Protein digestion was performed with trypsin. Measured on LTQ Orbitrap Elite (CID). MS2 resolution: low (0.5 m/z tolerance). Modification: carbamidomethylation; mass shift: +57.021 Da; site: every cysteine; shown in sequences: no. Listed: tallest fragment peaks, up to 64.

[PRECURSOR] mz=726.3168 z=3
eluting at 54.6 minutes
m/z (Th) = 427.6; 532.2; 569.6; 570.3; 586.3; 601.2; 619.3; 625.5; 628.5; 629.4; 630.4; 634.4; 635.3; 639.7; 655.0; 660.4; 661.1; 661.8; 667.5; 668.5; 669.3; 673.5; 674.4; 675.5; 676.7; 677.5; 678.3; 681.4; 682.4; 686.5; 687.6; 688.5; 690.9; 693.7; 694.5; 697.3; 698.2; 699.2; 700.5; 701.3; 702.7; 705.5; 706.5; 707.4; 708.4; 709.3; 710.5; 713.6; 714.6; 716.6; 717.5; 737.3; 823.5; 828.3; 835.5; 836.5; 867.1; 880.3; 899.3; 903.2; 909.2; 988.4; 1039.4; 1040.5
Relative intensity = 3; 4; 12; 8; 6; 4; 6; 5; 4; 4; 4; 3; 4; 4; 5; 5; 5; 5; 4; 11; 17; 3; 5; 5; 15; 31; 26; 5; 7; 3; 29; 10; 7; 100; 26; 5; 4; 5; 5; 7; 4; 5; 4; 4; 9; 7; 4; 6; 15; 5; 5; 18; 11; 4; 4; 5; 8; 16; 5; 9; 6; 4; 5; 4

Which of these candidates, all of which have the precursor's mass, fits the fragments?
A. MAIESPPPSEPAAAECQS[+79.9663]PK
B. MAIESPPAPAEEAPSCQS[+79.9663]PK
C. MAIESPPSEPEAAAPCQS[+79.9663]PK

MAIESPPPSEPAAAECQS[+79.9663]PK, choice A. Matched ions (b and y): 12 for A, 7 for B and 9 for C.

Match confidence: high, 99%
Assigned peaks: 699.2 is y5+; 828.3 is y6+ +E; 899.3 is y7+ +A; 569.6 is y10++ +PAA; 867.1 is y16++; 532.2 is b5+; 629.4 is b6+ +P; 1039.4 is b10+; 708.4 is b7-H2O+; 677.5 is y13-H3PO4++ or y12++; 823.5 is y15++ or b8+; 693.7 is prec-H3PO4+++